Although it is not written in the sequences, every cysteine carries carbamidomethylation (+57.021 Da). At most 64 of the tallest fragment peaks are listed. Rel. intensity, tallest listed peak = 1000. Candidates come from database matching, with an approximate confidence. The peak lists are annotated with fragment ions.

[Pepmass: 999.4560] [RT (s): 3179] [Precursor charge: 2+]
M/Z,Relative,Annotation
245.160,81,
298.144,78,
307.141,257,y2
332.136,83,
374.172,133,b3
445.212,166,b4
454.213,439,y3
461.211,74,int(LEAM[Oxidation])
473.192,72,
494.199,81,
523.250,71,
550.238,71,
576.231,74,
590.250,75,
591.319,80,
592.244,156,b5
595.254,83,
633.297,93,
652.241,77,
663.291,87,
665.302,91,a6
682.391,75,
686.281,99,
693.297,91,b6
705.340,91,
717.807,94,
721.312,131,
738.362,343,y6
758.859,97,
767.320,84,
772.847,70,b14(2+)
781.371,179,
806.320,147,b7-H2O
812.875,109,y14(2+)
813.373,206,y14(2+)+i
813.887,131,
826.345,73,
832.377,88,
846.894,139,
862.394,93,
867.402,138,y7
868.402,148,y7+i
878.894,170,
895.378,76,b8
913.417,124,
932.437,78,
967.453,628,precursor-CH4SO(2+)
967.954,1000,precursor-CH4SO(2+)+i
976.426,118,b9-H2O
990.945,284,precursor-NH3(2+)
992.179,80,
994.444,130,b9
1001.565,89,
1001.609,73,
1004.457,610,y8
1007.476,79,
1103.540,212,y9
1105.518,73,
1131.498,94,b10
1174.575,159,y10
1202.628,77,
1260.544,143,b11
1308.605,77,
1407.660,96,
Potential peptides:
1. MLEAM[Oxidation]TMAVHEGNIFCK (95%)
Modifications: oxidation on M5
Chemical formula: C84H136N22O26S4
Error: +4.8 ppm
Matched intensity: 63%
Bond coverage: 11 of 16
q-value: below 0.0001
Precursor neutral mass: 1996.897 Da
Residues whose order the peaks leave open: M1-E3, G12-I14, C16-K17

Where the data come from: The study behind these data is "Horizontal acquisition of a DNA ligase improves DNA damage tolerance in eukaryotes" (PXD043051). The sample was obtained from Adineta vaga. Cleavage enzyme: trypsin. Measured on timsTOF Pro.